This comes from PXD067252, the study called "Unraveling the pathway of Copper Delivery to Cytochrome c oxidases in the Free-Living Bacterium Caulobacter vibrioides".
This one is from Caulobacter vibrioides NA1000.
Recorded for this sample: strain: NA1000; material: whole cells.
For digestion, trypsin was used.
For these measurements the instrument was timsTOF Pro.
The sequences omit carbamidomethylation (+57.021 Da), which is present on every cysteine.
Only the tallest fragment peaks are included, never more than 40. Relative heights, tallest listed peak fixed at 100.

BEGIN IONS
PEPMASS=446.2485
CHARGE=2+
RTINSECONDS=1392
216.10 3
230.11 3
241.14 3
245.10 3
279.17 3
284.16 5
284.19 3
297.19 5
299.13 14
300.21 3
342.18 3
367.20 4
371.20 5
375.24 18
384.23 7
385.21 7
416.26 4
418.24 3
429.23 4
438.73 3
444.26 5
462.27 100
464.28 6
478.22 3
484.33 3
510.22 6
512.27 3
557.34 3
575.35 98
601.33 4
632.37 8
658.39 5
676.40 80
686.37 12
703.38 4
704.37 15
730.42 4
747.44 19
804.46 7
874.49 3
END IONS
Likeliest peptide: SGATLSSLR 0.99
Mods: none | Elemental formula: C36H66N12O14 | Precursor mass error: +0.3 ppm | Share of listed intensity explained: 74% | Backbone bonds with an ion: 6 of 8 | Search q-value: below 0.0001 | Organism: Caulobacter vibrioides | Neutral mass: 890.482 Da
Fragment ions:
462.27  y4
575.35  y5
676.40  y6
747.44  y7
375.24  y3
299.13  b4-18
804.46  y8
658.39  y6-18
444.26  y4-18
730.42  y7-17
557.34  y5-18
216.10  b3
279.17  y5-18^2
230.11  internal GAT